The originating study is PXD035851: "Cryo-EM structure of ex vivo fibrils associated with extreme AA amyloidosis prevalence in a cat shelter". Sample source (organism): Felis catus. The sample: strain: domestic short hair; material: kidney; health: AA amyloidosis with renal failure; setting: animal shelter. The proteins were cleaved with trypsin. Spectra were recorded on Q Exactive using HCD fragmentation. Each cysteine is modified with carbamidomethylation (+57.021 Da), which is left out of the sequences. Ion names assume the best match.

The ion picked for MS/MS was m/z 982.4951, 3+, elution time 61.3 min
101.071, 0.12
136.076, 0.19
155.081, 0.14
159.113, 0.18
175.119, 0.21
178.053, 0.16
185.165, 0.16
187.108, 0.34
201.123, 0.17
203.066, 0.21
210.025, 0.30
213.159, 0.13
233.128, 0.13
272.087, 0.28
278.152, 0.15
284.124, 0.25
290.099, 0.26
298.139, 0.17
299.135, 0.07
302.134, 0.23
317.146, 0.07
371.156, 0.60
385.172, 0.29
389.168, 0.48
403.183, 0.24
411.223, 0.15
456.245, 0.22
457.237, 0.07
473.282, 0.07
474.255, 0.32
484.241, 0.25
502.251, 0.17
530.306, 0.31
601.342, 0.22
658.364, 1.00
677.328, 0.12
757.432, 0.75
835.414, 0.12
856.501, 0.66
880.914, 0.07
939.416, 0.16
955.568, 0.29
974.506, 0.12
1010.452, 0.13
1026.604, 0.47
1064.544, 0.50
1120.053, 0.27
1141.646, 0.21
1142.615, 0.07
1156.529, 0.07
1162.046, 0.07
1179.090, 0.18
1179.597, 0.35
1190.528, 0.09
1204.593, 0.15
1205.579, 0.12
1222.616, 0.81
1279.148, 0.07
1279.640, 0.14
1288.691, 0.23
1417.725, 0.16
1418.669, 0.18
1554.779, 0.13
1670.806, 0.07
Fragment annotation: 658.364 y8, 1222.616 y24++, 757.432 y9, 856.501 y10, 371.156 b4-H2O, 1064.544 y21++, 389.168 b4, 1026.604 y12, 1179.597 y23++ isotope, 187.108 b2, 474.255 a5, 530.306 y6, 955.568 y11, 272.087 int(SDS-H2O), 1120.053 y22-NH3++, 290.099 int(SDS), 284.124 b3-H2O, 484.241 b5-H2O, 403.183 int(SDSI), 302.134 b3, 1288.691 y14, 601.342 y7, 203.066 int(SD), 175.119 y1, 1141.646 y13, 136.076 imm. Y, 159.113 a2, 1179.090 y23++, 201.123 int(SI), 502.251 b5, 1417.725 y15, 411.223 int(PVVD), 1279.640 y25++ isotope, 835.414 y17++, 101.071 imm. Q, 974.506 y20-NH3++, 677.328 int(PVVDHE), 299.135 int(STQ-H2O), 473.282 y5, 1279.148 y25++, 317.146 int(STQ)
Putative IDs:
1. VSDSISTQYPVVDHEFDAVVVGAGGAGLR (0.99)
Chemical formula: C129H201N35O44 | Error: +2.3 ppm | Share of listed intensity explained: 79% | Bonds covered: 19 of 28 | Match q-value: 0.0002 | Source protein: Succinate dehydrogenase [ubiquinone] flavoprotein subunit, mitochondrial (SDHA, A0ABI7VTC6) | Position in protein: 59-87 | Species: Felis catus | Neutral mass: 2944.463 Da | Order not shown by the fragments: V1-S2, T7-Q8, Y9-V12, D13-H14, G25-L28